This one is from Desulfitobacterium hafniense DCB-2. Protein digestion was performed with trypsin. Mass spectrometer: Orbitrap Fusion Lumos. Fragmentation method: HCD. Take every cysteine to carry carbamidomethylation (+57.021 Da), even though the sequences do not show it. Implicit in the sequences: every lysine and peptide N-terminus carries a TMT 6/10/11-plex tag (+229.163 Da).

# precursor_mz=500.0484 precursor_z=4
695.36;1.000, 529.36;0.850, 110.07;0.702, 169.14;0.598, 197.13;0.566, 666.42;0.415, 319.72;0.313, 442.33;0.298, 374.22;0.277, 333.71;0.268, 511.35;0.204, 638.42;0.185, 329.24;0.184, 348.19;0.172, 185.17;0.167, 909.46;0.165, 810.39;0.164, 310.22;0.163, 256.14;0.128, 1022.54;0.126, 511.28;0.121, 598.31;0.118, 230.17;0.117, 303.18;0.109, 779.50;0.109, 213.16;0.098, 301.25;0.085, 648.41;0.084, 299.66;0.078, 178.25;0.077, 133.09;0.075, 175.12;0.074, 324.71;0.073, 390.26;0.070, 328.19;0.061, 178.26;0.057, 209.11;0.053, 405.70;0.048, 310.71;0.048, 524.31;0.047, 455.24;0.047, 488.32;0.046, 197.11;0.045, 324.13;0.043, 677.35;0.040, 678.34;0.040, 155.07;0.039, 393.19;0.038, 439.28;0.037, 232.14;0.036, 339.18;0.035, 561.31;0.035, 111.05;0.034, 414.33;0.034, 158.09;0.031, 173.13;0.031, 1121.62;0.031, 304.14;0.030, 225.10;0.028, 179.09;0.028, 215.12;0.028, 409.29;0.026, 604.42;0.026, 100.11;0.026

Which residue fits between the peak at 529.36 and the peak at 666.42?
The spacing comes out at 137.06. That corresponds to histidine (H), residue mass 137.06.

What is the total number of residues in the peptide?
The peptide is 17 residues long.

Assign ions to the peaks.
  110.07 imm H
  158.09 y1-17
  169.14 int(PV-28)
  175.12 y1
  185.17 int(VI-28)
  197.11 int(SH-28)
  197.13 int(PV)
  209.11 int(HA)
  213.16 int(VI)
  215.12 y2-17
  225.10 int(SH)
  230.17 cleaved tag
  232.14 y2
  256.14 y5(2+)
  299.66 y6(2+)
  301.25 a1
  303.18 y3
  310.22 int(LPV)
  324.71 b4-18(2+)
  328.19 int(IVD)
  329.24 b1
  333.71 b4(2+)
  339.18 y7-18(2+)
  348.19 y7(2+)
  374.22 y4
  390.26 b5(2+)
  393.19 int(PSHA)
  405.70 y8(2+)
  409.29 int(PVIV)
  414.33 a2
  442.33 b2
  455.24 y9(2+)
  488.32 b7(2+)
  511.28 y5
  511.35 b3-18
  524.31 int(PVIVD)
  529.36 b3
  561.31 y11(2+)
  598.31 y6
  638.42 a4
  648.41 b4-18
  666.42 b4
  677.35 y7-18
  678.34 y7-17
  695.36 y7
  779.50 b5
  810.39 y8
  909.46 y9
  1022.54 y10
  1121.62 y11

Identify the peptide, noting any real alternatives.
VLSHLPVIVDPSHAAGR, firm, 99%

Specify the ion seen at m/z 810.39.
The ion observed at m/z 810.39 is y8. It represents the last 8 residues (DPSHAAGR), charge 1+.

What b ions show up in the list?
b1, b2, b3, b4, b5 and b7.

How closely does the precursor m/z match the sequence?
With a calculated m/z of 500.0428, the error comes to +11.2 ppm.